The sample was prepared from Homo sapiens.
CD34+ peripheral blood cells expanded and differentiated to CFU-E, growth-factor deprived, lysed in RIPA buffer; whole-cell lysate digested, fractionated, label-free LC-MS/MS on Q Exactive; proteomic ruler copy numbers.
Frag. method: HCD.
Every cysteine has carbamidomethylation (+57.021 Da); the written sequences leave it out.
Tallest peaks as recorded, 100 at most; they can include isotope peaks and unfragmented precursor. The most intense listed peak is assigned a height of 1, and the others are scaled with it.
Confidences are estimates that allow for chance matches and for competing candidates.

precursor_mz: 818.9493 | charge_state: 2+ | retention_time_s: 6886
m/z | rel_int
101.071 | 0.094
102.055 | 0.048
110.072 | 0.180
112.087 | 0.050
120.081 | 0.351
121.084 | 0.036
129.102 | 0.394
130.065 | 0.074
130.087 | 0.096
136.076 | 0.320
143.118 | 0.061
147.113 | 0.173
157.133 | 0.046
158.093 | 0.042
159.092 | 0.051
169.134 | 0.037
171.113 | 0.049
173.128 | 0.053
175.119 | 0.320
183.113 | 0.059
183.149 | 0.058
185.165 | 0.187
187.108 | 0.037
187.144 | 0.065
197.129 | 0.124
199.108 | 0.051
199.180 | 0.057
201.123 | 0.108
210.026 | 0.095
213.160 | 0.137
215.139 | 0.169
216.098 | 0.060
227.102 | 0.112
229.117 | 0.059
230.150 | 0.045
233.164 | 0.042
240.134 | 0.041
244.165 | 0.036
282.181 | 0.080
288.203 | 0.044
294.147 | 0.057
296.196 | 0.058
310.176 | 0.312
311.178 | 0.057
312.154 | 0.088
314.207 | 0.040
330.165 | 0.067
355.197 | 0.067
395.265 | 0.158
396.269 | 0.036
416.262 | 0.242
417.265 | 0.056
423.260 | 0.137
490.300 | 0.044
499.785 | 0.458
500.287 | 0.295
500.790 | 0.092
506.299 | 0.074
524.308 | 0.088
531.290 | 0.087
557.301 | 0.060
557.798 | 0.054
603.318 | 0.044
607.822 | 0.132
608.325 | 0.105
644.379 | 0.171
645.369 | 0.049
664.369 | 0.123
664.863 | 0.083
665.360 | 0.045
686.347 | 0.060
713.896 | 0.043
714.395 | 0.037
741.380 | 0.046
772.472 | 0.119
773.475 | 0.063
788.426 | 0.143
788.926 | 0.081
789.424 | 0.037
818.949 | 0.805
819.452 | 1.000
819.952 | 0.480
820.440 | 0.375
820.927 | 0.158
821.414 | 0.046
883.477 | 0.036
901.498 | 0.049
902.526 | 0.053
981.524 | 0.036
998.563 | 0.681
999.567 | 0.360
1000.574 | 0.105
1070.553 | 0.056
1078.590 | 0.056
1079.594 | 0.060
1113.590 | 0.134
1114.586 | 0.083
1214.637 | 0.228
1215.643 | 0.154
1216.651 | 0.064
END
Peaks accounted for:
101.071 → Imm-Q
102.055 → Imm-E
112.087 → Imm-R-NH3
158.093 → y1-NH3+
175.119 → y1+
183.113 → a2+
282.181 → a3+
288.203 → y2+
296.196 → int(VIT-H2O)
310.176 → b3+
311.178 → b3+ isotope
312.154 → int(ITD-H2O)
314.207 → int(VIT)
330.165 → int(ITD)
355.197 → int(PEK)
395.265 → a4+
396.269 → a4+ isotope
416.262 → y3+
417.265 → y3+ isotope
423.260 → b4+
499.785 → y8++
500.287 → y8++ isotope
500.790 → y8++ 2nd isotope
506.299 → b5-H2O+
524.308 → b5+
531.290 → y4+
557.301 → y9++
557.798 → y9++ isotope
607.822 → y10++
608.325 → y10++ isotope
644.379 → y5+
664.369 → y11++
713.896 → y12++
714.395 → y12++ isotope
772.472 → y6+
773.475 → y6+ isotope
818.949 → precursor++
819.452 → precursor++ isotope
819.952 → precursor++ 2nd isotope
998.563 → y8+
999.567 → y8+ isotope
1000.574 → y8+ 2nd isotope
1113.590 → y9+
1114.586 → y9+ isotope
1214.637 → y10+
1215.643 → y10+ isotope
1216.651 → y10+ 2nd isotope
Candidate peptides:
* [-17.0265]-QVVITDPEKLDQIR (prob. 0.99)
Modified residues: cyclisation to pyroglutamate on the N-terminus; Calculated mass: 1635.8832 Da; Mass error: +0.5 ppm; Bonds covered: 11 of 13; Source protein: T-complex protein 1 subunit alpha (TCP1, P17987); Location: 251-264; Protein's organism: Homo sapiens; Precursor neutral mass: 1635.884 Da